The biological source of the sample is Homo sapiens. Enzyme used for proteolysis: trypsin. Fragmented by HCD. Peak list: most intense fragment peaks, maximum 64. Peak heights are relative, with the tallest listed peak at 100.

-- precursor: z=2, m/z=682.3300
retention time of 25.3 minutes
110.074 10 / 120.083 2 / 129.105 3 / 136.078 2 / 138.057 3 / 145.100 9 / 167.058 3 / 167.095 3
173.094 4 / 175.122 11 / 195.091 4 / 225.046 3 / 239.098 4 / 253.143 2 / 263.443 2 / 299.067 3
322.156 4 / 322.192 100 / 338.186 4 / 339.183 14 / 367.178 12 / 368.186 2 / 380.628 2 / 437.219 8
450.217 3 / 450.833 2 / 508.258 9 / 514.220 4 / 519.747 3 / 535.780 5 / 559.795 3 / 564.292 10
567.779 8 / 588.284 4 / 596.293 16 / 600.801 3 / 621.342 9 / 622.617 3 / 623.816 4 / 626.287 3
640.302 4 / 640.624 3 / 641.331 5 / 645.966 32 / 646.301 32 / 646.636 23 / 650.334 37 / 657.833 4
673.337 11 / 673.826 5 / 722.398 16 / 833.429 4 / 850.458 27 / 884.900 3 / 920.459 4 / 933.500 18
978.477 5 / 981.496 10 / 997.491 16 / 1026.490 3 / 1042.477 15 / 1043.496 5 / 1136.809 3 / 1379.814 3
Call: TAGHM(ox)QTLADFR, 99%
Elemental formula: C57H90N18O19S | Calculated monoisotopic mass: 1362.6350 Da | Mass error: +7.6 ppm | Protein match: CD27 antigen (CD27, P26842)
Annotation: 110.074 = imm(H), 120.083 = imm(F), 145.100 = a2, 167.095 = internal GH-CO, 173.094 = b2, 175.122 = y1, 195.091 = internal GH, 322.192 = y2, 339.183 = a4, 367.178 = b4, 437.219 = y3, 450.217 = b5-CH4SO, 508.258 = y4, 514.220 = b5, 535.780 = y9-CH4SO^2+, 564.292 = y10-CH4SO^2+, 567.779 = y9^2+, 596.293 = y10^2+, 621.342 = y5, 650.334 = prec-CH4SO^2+, 673.826 = prec-NH3^2+, 722.398 = y6, 833.429 = y7-NH3, 850.458 = y7, 978.477 = b10-CH4SO, 997.491 = y8, 1042.477 = b10